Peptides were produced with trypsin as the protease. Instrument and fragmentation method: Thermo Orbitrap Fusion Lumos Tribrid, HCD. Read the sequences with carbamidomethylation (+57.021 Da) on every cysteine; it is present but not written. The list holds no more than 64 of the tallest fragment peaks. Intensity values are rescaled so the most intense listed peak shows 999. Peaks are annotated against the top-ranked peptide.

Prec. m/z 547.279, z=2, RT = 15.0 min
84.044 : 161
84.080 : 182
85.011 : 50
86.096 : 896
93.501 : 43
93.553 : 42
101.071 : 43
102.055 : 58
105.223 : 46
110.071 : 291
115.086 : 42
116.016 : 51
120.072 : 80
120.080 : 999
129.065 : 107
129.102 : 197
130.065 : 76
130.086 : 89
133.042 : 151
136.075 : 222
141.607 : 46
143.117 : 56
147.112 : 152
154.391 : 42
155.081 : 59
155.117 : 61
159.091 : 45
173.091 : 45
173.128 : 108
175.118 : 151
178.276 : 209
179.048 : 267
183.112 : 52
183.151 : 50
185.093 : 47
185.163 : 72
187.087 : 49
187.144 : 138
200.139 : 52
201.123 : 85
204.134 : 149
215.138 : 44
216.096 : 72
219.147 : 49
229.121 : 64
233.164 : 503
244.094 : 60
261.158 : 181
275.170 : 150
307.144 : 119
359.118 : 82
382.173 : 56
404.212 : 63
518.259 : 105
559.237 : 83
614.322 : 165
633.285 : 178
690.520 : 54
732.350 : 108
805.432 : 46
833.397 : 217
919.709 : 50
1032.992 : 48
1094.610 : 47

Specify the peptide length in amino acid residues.
Length: 10 residues.

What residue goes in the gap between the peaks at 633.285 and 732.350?
gap=99.065; residue=valine (V); residue mass=99.068

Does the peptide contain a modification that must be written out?
Negative.

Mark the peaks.
120.08: immonium F
86.10: immonium L/I
233.16: a2+
833.40: y8+
129.10: y1-H2O+
84.08: immonium K-NH3
261.16: b2+
633.29: y6+
84.04: immonium E-H2O
147.11: y1+
275.17: y3+
204.13: y2+
173.13: internal TV-CO
732.35: y7+
129.07: internal AG
518.26: y5+
130.09: y1-NH3+
201.12: internal TV
359.12: internal DNE
216.10: internal NE-CO
404.21: y4+
244.09: internal NE
102.06: immonium E
183.11: internal TV-H2O
101.07: internal AG-CO

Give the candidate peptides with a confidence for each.
1. LFTVDNEAGK | firm, 99%

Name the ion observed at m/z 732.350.
The ion y7+ accounts for m/z 732.350: the last 7 residues (VDNEAGK), charge 1+.

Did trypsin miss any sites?
There are none.

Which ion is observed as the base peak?
m/z 120.080 is assigned as immonium F, that is, the immonium ion of phenylalanine.